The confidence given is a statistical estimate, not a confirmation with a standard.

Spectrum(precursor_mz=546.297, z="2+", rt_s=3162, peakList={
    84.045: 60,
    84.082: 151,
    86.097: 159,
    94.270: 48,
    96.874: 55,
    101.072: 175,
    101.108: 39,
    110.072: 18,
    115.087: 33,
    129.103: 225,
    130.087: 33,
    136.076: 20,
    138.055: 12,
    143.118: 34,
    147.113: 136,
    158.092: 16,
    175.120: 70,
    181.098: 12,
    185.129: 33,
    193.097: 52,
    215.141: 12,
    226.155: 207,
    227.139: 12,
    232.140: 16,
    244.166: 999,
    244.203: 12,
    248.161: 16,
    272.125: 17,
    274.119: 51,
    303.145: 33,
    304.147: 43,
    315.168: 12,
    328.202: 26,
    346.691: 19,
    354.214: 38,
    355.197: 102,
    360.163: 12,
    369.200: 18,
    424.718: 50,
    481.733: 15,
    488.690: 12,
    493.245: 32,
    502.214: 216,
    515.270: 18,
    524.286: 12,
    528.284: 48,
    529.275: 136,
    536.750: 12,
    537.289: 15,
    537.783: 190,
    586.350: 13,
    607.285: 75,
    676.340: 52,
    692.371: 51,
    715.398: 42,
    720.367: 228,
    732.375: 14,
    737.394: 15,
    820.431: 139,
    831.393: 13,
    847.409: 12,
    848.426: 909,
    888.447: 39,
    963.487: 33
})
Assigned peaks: [(147.11, "y1"), (244.17, "y2"), (586.35, "y5"), (715.40, "y6"), (607.29, "b4"), (304.15, "b4^2"), (720.37, "b5"), (848.43, "b6"), (424.72, "b6^2"), (129.10, "y1-18"), (130.09, "y1-17"), (226.16, "y2-18"), (227.14, "y2-17"), (354.21, "y3-18"), (355.20, "y3-17"), (360.16, "b2-17"), (831.39, "b6-17"), (193.10, "a1"), (692.37, "a5"), (820.43, "a6"), (537.29, "parent-18^2"), (537.78, "parent-17^2"), (215.14, "internal TI"), (84.05, "immonium E-18"), (84.08, "immonium K-17"), (86.10, "immonium L/I"), (101.07, "immonium Q"), (101.11, "immonium K"), (136.08, "immonium Y")]
Matches:
1. [Carbamidomethyl]-YRETIQPK	70%

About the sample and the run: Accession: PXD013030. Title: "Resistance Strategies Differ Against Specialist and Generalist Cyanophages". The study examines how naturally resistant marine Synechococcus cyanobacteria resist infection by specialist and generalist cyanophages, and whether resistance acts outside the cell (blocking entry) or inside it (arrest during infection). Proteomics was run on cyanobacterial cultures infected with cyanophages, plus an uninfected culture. Sample details: organism: Synechococcus; treatment: cyanophage infection. The proteins had been digested by trypsin. The mass spectrometer used was Q Exactive, with HCD as the fragmentation method.